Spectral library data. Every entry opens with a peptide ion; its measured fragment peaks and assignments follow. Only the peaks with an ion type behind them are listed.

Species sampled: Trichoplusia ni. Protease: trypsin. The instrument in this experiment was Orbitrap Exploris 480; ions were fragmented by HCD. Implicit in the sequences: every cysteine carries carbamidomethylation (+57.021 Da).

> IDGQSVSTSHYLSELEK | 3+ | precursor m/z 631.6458
129.104 46 y(1)-H2O
130.087 37 y(1)-NH3
136.077 39 Imm-Y
147.114 59 y(1)
186.089 33 internal-GQ
201.125 76 a(2)
229.120 93 b(2)
276.157 28 y(2)
301.117 51 internal-DGQ
388.147 30 internal-DGQS
389.243 44 y(3)
518.287 25 y(4)
605.319 43 y(5)
647.325 70 y(11)++
718.405 35 y(6)
740.377 48 y(13)++
881.470 24 y(7)
890.429 60 y(16)++
1105.558 38 y(9)
1293.645 88 y(11)
1294.644 100 y(11) iso1
1479.738 36 y(13)
Match confidence: high

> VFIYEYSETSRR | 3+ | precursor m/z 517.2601
120.082 76 Imm-F
136.077 39 Imm-Y
157.110 3 y(1)-H2O
175.120 28 y(1)
219.151 54 a(2)
233.166 12 internal-FI-CO
247.146 29 b(2)
249.161 15 internal-IY-CO
261.161 5 internal-FI
265.120 11 internal-YE-CO
277.157 8 internal-IY
293.115 10 internal-YE
368.193 2 y(6)++
449.725 23 y(7)++
502.277 3 y(4)-NH3
514.248 20 y(8)++
519.301 4 y(4)
586.774 6 y(9)-H2O++
595.780 100 y(9)++
631.317 3 y(5)-NH3
643.319 6 y(10)-H2O++
652.322 100 y(10)++
718.356 10 y(6)-NH3
725.856 49 y(11)++
735.382 5 y(6)
881.416 13 y(7)-NH3
898.444 5 y(7)
1010.464 11 y(8)-NH3
1027.488 4 y(8)
1173.524 9 y(9)-NH3
1190.553 3 y(9)
Match confidence: high

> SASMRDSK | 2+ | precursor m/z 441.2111
129.104 26 y(1)-H2O
130.088 8 y(1)-NH3
131.083 100 a(2)
147.114 23 y(1)
159.077 37 b(2)
216.135 11 y(2)-H2O
234.146 40 y(2)
362.179 8 y(6)++
397.698 10 y(7)++
636.316 14 y(5)
648.282 53 b(6)
705.340 10 y(6)-H2O
723.351 86 y(6)
794.389 12 y(7)
Match confidence: high

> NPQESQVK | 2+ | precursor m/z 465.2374
129.103 36 y(1)-H2O
130.087 34 y(1)-NH3
147.114 61 y(1)
184.109 19 a(2)
195.078 29 b(2)-NH3
198.125 6 internal-PQ-CO
212.104 8 b(2)
216.099 11 internal-SQ
226.120 21 internal-PQ
228.172 3 y(2)-H2O
246.183 33 y(2)
258.110 4 internal-QE
315.168 3 internal-SQV
322.153 3 b(3)-H2O
323.137 11 b(3)-NH3
327.132 9 internal-QES-H2O
340.164 4 b(3)
345.142 13 internal-QES
350.687 11 y(6)-H2O++
351.179 8 y(6)-NH3++
355.163 8 internal-PQE
356.231 4 y(3)-H2O
357.214 7 y(3)-NH3
374.241 9 y(3)
399.213 10 y(7)-H2O++
399.705 23 y(7)-NH3++
408.219 100 y(7)++
442.194 2 internal-PQES
444.212 4 internal-ESQV
444.247 2 y(4)-NH3
452.181 4 b(4)-NH3
456.235 5 precursor-H2O++
461.274 45 y(4)
473.203 3 internal-QESQ
539.215 4 b(5)-NH3
556.244 3 b(5)
570.255 9 internal-PQESQ
572.310 25 y(5)-H2O
590.318 75 y(5)
669.324 4 internal-PQESQV
700.367 11 y(6)-H2O
701.351 58 y(6)-NH3
718.377 54 y(6)
815.430 14 y(7)
Match confidence: high

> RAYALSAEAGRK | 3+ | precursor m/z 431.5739
129.103 6 y(1)-H2O
130.088 2 y(1)-NH3
131.083 14 internal-SA-CO
136.077 4 Imm-Y
147.114 3 y(1)
159.078 9 internal-SA
172.109 3 y(3)-NH3++
173.094 5 internal-AE-CO
196.110 2 b(3)++
201.088 5 internal-AE
216.142 9 y(4)++
271.658 16 y(5)-H2O++
280.664 3 y(5)++
285.168 3 internal-AGR
316.183 8 y(6)++
322.681 13 b(6)-H2O++
331.688 6 b(6)++
343.213 3 y(3)-NH3
359.698 10 y(7)++
360.237 18 y(3)
363.215 3 a(3)
391.211 20 b(3)
414.213 4 internal-EAGR
414.246 3 y(4)-NH3
425.574 4 precursor-H2O+++
434.253 24 a(4)
462.249 100 b(4)
542.311 10 y(5)-H2O
547.339 21 a(5)
560.319 54 y(5)
575.335 50 b(5)
613.349 2 y(6)-H2O
614.334 4 y(6)-NH3
631.357 33 y(6)
634.373 10 a(6)
644.356 29 b(6)-H2O
662.367 32 b(6)
700.382 6 y(7)-H2O
705.411 8 a(7)
718.390 47 y(7)
733.403 16 b(7)
834.457 3 a(8)
862.446 6 b(8)
Match confidence: high